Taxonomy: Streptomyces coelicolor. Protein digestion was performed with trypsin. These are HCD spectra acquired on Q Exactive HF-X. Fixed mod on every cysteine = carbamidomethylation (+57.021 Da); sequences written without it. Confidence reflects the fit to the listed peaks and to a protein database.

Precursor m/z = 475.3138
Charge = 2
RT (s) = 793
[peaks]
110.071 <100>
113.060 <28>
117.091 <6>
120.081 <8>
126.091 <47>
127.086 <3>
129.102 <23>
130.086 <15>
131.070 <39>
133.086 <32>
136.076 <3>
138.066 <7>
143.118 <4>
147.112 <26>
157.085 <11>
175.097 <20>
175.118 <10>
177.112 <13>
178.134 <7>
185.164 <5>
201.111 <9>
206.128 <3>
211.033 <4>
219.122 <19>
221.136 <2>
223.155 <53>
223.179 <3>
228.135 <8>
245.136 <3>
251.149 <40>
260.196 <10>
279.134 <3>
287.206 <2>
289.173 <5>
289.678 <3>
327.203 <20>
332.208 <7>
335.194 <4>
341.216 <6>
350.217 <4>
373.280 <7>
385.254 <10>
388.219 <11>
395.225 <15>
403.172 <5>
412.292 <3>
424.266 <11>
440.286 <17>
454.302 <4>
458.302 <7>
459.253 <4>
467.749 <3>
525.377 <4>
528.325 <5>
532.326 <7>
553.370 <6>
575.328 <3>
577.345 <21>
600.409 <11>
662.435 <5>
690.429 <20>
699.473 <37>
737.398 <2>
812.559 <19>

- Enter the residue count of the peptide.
  A total of 8 residues.

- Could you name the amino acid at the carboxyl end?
  Lysine, K.

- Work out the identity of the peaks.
  immonium H 110.07
immonium K(ac)-NH3 126.09
y1-H2O 129.10
y1-NH3 130.09
immonium K(ac) 143.12
y1 147.11
a2 223.16
int GK[Acetyl] 228.14
b2 251.15
y2 260.20
b5^2+ 289.17
int VGK[Acetyl] 327.20
b3-H2O 332.21
int GK[Acetyl]L 341.22
b3 350.22
y3 373.28
int LVGK[Acetyl] 440.29
int GK[Acetyl]LI 454.30
y4-H2O 525.38
b5 577.35
y5 600.41
a6 662.44
b6 690.43
y6 699.47
y7 812.56

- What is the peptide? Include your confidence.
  {"HLVGK[Acetyl]LIK": "confident, 99%"}

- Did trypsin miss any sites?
  Missed sites: 0.